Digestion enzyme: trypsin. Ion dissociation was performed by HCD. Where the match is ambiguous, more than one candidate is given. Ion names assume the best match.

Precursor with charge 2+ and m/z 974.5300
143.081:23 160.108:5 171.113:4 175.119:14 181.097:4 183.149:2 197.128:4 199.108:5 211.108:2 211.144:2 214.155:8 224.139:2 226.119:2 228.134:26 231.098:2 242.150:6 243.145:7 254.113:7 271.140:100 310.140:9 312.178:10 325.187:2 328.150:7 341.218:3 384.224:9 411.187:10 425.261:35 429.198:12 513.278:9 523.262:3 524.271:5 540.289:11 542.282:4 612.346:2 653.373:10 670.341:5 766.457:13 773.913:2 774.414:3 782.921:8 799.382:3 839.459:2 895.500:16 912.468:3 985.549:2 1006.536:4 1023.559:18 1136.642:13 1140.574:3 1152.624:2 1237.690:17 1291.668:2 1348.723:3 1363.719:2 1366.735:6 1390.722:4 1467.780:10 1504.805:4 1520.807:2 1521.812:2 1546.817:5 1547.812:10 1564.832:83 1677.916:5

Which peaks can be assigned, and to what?
- b2, 271.140
- y13, 1564.832
- y3, 425.261
- b1, 143.081
- y8, 1023.559
- y10, 1237.690
- y7, 895.500
- y1, 175.119
- y6, 766.457
- y9, 1136.642
- int(PTET), 429.198
- y4, 540.289
- y2, 312.178
- y12, 1467.780
- y13-NH3, 1547.812
- y5, 653.373
- b3, 384.224
- int(PTE-H2O), 310.140
- int(QL-CO), 214.155
- y13^2, 782.921
- int(PTE), 328.150
- a2, 243.145
- b2-NH3, 254.113
- int(QL), 242.150
- y11, 1366.735
- y14, 1677.916
- int(PT), 199.108
- y13-H2O, 1546.817
- int(PTETLQ), 670.341
- int(PT-H2O), 181.097
- int(PTETL), 542.282
- int(PT-CO), 171.113
- y8-NH3, 1006.536
- y13-NH3^2, 774.414
- y4-NH3, 523.262
- y11-H2O, 1348.723
- int(TE), 231.098
- int(LP), 211.144
- y14^2, 839.459
- y13-H2O^2, 773.913
- int(LP-CO), 183.149

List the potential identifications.
[Carbamyl]-VQLPTETLQELLDLHR
Posterior probability: 99%

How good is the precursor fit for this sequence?
m/z (calc) = 974.5285; error = +1.5 ppm.